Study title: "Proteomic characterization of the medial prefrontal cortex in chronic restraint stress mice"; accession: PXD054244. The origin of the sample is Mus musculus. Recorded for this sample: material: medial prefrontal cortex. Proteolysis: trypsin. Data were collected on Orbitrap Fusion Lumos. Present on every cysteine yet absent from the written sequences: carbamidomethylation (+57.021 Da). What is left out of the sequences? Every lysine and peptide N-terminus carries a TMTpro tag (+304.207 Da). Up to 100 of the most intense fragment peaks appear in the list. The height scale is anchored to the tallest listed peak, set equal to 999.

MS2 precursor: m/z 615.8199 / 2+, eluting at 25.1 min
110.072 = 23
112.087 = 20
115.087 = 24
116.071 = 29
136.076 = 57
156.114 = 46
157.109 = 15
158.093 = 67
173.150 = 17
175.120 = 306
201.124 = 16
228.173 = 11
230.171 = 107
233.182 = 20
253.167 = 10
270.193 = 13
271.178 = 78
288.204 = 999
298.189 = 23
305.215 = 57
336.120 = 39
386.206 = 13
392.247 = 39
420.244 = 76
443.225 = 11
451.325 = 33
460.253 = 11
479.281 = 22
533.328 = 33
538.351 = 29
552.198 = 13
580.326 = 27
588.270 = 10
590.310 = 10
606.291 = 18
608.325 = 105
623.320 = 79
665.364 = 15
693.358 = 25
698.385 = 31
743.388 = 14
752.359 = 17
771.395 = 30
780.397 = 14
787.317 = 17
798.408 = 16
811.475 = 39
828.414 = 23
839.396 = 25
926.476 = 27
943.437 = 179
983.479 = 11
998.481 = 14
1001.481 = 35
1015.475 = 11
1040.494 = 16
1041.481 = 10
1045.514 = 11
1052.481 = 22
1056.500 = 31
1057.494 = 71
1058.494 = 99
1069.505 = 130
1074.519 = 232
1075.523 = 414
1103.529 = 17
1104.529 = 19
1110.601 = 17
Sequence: SSEYGDLR - almost certain
Monoisotopic mass: 1229.6213 Da
Share of listed intensity explained: 55%
Protein match: Serine/threonine-protein kinase PAK 5 (Pak5, Q8C015)
Position in protein: 209-216
Organism: Mus musculus
Observed mass: 1229.625 Da
Order taken from the database: none
Peak identities:
* 112.087 = immonium R-17
* 136.076 = immonium Y
* 157.109 = y_1-18
* 158.093 = y_1-17
* 175.120 = y_1
* 270.193 = y_2-18
* 271.178 = y_2-17
* 288.204 = y_2
* 305.215 = intact tag
* 336.120 = YGD internal
* 386.206 = y_3-17
* 392.247 = b_1
* 443.225 = y_4-17
* 460.253 = y_4
* 479.281 = b_2
* 580.326 = a_3
* 590.310 = b_3-18
* 606.291 = y_5-17
* 608.325 = b_3
* 623.320 = y_5
* 743.388 = a_4
* 752.359 = y_6
* 771.395 = b_4
* 828.414 = b_5
* 839.396 = y_7
* 943.437 = b_6